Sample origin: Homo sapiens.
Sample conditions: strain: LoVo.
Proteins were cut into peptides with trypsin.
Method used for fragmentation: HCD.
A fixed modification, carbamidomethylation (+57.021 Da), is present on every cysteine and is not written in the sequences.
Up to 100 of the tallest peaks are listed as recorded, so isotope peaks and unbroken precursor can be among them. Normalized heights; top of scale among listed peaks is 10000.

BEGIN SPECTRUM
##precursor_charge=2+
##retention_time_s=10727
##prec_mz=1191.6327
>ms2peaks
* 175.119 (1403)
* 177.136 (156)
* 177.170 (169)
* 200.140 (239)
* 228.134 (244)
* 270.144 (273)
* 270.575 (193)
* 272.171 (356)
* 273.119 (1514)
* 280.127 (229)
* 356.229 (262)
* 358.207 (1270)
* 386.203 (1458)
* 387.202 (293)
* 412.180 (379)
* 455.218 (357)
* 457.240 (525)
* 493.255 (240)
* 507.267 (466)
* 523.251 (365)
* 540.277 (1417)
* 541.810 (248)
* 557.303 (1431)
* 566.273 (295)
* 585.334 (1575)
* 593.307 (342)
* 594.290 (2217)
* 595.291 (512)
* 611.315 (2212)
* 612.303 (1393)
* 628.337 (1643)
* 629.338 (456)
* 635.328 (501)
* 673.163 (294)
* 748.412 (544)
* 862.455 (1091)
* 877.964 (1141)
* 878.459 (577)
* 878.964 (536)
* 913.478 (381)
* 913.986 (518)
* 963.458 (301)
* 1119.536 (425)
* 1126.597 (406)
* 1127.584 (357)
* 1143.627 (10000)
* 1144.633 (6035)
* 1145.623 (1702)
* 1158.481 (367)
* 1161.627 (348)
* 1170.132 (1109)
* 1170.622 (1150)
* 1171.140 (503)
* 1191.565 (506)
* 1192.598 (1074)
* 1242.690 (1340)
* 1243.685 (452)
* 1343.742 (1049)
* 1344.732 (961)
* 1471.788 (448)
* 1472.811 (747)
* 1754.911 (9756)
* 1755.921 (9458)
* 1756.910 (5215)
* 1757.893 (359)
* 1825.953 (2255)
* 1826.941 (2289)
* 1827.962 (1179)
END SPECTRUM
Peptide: (carb)-ASNIKAPGEQTVPALNLQNAFR
Confidence: 55%
Alternative assignments: ASNIK(carb)APGEQTVPALNLQNAFR (40%)
Source protein: FACT complex subunit SPT16 (SUPT16H, Q9Y5B9)
Position in protein: 602-623
Neutral mass: 2381.251 Da
Peak identities (best match):
175.12  y1
200.14  int(KA)
228.13  int(NI)
356.23  int(NIK)
412.18  b4-NH3
507.27  y4
540.28  b5-NH3
557.30  b5
611.32  b6-NH3
628.34  b6
629.34  b6 iso1
635.33  y5
748.41  y6
862.46  y7
877.96  y16++
878.46  y16++ iso1
878.96  y16++ iso2
913.48  y17++
913.99  y17++ iso1
1126.60  y10-NH3
1143.63  y10
1144.63  y10 iso1
1242.69  y11
1243.69  y11 iso1
1343.74  y12
1471.79  y13
1754.91  y16
1755.92  y16 iso1
1756.91  y16 iso2
1825.95  y17